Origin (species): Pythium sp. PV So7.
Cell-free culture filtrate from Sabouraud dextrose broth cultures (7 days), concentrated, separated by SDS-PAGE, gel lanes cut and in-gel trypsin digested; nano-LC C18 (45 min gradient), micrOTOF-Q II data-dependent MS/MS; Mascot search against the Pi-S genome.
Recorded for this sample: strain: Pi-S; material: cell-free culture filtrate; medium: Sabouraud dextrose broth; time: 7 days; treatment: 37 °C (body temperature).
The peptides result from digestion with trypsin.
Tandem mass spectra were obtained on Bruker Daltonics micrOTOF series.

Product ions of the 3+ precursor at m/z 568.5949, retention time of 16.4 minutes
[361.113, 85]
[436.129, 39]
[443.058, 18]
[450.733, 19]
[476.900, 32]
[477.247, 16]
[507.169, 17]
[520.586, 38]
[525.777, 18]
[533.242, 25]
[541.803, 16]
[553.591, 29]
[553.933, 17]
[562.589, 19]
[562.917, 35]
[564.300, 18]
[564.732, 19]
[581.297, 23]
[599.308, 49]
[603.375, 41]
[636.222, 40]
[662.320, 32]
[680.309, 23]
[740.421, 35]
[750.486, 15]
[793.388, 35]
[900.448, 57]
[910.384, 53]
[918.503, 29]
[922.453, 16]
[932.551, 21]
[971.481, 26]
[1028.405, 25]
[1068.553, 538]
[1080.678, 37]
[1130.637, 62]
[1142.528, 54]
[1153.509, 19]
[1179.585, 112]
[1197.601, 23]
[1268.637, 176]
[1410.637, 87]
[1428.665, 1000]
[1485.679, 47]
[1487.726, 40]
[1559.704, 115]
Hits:
1. [Carbamidomethyl]-AM[Oxidation]C[Carbamidomethyl]AEPAC[Carbamidomethyl]HTLIEK (85%)
Modified residues: carbamidomethylation on the N-terminus, oxidation on M2, carbamidomethylation on C3 and carbamidomethylation on C8 | Calculated monoisotopic mass: 1702.7477 Da | Error: +8.9 ppm | Matched intensity: 71% | Source protein: Elicitin (P43SY_003512, A0AAD5L9D0) | Residues the ladder does not order: A1-M2, T10-K14
What each peak is: b3 (436.129), y7++ (450.733), y8-H2O++ (477.247), b4 (507.169), y9-H2O++ (525.777), p-H2O+++ (562.589), p-NH3+++ (562.917), y10++ (599.308), y5 (603.375), b5 (636.222), y6 (740.421), y7 (900.448), y8 (971.481), y9 (1068.553), y10-H2O (1179.585), y10 (1197.601), y11 (1268.637), y12-H2O (1410.637), y12 (1428.665)